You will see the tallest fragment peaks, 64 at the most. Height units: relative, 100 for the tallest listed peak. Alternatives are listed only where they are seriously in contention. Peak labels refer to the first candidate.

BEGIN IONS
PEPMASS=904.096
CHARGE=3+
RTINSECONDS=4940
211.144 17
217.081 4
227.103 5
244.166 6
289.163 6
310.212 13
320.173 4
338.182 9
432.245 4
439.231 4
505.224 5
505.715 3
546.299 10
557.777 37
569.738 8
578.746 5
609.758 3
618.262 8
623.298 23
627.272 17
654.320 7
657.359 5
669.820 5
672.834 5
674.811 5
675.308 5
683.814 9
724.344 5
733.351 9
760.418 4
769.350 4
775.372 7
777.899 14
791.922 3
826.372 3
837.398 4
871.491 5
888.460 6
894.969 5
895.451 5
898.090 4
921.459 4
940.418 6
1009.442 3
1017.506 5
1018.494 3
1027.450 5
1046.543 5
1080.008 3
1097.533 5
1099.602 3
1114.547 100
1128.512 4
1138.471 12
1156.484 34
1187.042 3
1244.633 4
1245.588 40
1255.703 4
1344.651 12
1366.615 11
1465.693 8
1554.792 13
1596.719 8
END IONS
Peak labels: 289.163 (y2), 546.299 (y4), 775.372 (y6), 888.460 (y7), 1017.506 (y8), 1114.547 (y9), 557.777 (y9²⁺), 1245.588 (y10), 623.298 (y10²⁺), 1344.651 (y11), 672.834 (y11²⁺), 1554.792 (y13), 777.899 (y13²⁺), 1187.042 (y21²⁺), 338.182 (b3), 439.231 (b4), 654.320 (b6), 769.350 (b7), 826.372 (b8), 940.418 (b9), 1027.450 (b10), 1156.484 (b11), 578.746 (b11²⁺), 627.272 (b12²⁺), 1366.615 (b13), 683.814 (b13²⁺), 1465.693 (b14), 733.351 (b14²⁺), 1596.719 (b15), 1097.533 (y9-NH3), 320.173 (b3-H2O), 1009.442 (b10-H2O), 505.224 (b10-H2O²⁺), 505.715 (b10-NH3²⁺), 1138.471 (b11-H2O), 569.738 (b11-H2O²⁺), 618.262 (b12-H2O²⁺), 674.811 (b13-H2O²⁺), 675.308 (b13-NH3²⁺), 724.344 (b14-H2O²⁺), 898.090 (precursor-H2O³⁺), 211.144 (internal PL), 217.081 (internal TN(+0.98)), 227.103 (internal EP), 310.212 (internal PLV)
Top hit: SLHTNTN(+0.98)GNSEPLVMPEINDKENR
ID confidence: probable
Competing matches: nothing close
PTMs: deamidation on N7
Formula: C111H180N34O43S
Theoretical neutral mass: 2709.2664 Da
Matched intensity: 87%
Bonds covered: 17 of 23
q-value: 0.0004
Protein: Beta/gamma crystallin domain-containing protein 1 (CRYBG1, Q9Y4K1)
Protein positions: 1202-1225
Protein's organism: Homo sapiens
Observed mass: 2709.266 Da
Order taken from the database: S1-H3, N5-T6, N19-D20, K21-E22, N23-R24

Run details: The study's record names Homo sapiens and Mus musculus. Proteins were digested with trypsin. The measurements were made on Q Exactive.